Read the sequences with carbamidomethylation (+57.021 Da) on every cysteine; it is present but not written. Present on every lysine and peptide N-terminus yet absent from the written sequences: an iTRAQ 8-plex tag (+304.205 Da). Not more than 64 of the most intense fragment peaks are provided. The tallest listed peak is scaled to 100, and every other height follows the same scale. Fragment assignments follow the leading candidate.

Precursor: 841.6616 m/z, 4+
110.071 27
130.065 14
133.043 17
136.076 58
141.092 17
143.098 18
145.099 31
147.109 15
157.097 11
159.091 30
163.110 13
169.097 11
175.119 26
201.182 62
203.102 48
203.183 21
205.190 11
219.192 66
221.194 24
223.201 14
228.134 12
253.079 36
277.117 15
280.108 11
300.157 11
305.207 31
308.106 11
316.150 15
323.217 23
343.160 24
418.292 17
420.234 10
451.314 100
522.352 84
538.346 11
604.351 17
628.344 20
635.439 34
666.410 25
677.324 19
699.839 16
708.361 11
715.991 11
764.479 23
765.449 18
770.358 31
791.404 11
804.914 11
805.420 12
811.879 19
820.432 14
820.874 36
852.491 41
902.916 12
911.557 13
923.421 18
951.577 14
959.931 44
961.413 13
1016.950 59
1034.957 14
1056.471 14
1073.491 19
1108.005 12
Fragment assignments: y1 = 451.314; y2 = 522.352; y3 = 635.439; y4 = 764.479; y5 = 911.557; b9^2 = 677.324; b11^2 = 770.358; b12^2 = 820.874; b14^2 = 959.931; b15^2 = 1016.950; b16^2 = 1073.491; b12-H2O^2 = 811.879; internal N(+0.98)NI = 343.160; immonium C(cam) = 133.043; immonium Y = 136.076
Plausible peptides:
- NYRPVCGSDGETYN(+0.98)NICFFEIAK 0.75
- NYRPVCGSDGETYNN(+0.98)ICFFEIAK 0.10
- N(+0.98)YRPVCGSDGETYNNICFFEIAK 0.05

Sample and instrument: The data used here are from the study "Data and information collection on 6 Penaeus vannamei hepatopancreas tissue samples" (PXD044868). In terms of species, the sample is from Penaeus vannamei. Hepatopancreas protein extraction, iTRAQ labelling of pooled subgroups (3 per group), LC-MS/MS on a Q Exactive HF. Recorded for this sample: material: hepatopancreas; treatment: white spot syndrome virus infection; time: 12 h post infection. Proteins were subjected to digestion with trypsin. Mass spectrometer: Q Exactive HF.